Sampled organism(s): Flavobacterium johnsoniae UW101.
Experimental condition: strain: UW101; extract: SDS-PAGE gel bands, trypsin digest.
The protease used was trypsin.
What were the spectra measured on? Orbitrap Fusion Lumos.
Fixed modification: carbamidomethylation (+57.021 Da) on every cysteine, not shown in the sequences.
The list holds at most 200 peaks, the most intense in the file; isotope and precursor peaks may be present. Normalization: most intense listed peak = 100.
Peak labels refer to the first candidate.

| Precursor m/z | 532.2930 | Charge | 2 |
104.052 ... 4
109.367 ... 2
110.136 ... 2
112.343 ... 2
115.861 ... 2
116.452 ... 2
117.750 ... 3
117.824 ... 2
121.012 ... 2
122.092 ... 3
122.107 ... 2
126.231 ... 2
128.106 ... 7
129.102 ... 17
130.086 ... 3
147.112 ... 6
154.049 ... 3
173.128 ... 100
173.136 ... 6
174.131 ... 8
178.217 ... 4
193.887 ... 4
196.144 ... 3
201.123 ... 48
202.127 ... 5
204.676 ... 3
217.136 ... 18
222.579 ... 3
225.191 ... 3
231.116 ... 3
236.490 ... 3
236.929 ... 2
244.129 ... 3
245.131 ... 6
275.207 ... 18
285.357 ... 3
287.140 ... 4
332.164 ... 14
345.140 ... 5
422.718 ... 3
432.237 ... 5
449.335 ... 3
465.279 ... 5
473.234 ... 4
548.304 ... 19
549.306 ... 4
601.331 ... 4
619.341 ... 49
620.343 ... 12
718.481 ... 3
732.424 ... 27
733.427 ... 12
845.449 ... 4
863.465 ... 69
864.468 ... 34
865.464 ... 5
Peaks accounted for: 104.052: immonium M, 129.102: y1-H2O, 130.086: y1-NH3, 147.112: y1, 173.128: a2, 174.131: a2 isotope, 201.123: b2, 202.127: b2 isotope, 217.136: int. MI-CO, 231.116: int. VM, 244.129: int. DK, 245.131: int. MI, 275.207: y2, 332.164: b3, 345.140: int. AGTD, 432.237: y8(2+), 548.304: y5, 549.306: y5 isotope, 601.331: y6-H2O, 619.341: y6, 620.343: y6 isotope, 732.424: y7, 733.427: y7 isotope, 845.449: y8-H2O, 863.465: y8, 864.468: y8 isotope, 865.464: y8 2nd isotope
Interpretation: TVMIAGTDKK [almost certain, 99%]
PTMs: none; Theoretical neutral mass: 1062.5743 Da; Cleavages seen: 6 of 9; Neutral mass: 1062.571 Da; Residues the ladder does not order: T1-V2, G6-D8